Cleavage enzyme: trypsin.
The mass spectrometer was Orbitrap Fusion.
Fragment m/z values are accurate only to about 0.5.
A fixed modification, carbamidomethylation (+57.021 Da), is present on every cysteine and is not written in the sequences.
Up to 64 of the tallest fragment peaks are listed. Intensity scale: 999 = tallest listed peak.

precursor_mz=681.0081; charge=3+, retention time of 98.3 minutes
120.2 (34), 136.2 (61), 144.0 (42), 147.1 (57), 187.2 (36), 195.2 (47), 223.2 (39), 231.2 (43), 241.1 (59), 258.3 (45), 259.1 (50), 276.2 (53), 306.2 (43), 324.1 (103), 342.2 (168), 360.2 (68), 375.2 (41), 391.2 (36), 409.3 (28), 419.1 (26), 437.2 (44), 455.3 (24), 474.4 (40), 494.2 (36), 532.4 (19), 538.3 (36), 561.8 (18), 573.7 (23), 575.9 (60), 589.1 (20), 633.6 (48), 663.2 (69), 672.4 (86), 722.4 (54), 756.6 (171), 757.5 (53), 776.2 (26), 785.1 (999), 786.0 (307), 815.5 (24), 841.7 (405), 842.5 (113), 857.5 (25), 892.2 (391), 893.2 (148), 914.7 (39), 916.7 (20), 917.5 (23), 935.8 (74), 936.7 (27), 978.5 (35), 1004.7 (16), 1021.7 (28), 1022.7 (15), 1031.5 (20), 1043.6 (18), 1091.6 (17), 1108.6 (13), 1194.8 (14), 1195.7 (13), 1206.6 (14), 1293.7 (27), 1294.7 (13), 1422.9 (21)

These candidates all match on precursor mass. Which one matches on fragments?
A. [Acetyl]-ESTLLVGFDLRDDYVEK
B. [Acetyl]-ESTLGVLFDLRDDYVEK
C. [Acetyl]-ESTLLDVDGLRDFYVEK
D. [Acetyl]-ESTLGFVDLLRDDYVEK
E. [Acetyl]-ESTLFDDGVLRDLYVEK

Select D ([Acetyl]-ESTLGFVDLLRDDYVEK). Matched b and y fragment ions: 11 for A, 12 for B, 10 for C, 15 for D and 10 for E.

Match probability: 85%
Ions assigned:
- 120.2: imm F
- 136.2: imm Y
- 144.0: a1
- 147.1: y1
- 231.2: a2
- 241.1: b2-H2O
- 258.3: y2-H2O
- 276.2: y2
- 342.2: b3-H2O
- 360.2: b3
- 375.2: y3
- 437.2: b8-H2O^2+
- 455.3: b4-H2O
- 538.3: y4
- 575.9: y9^2+
- 633.6: y10^2+
- 756.6: y12^2+
- 785.1: y13^2+
- 841.7: y14^2+
- 892.2: y15^2+
- 935.8: y16^2+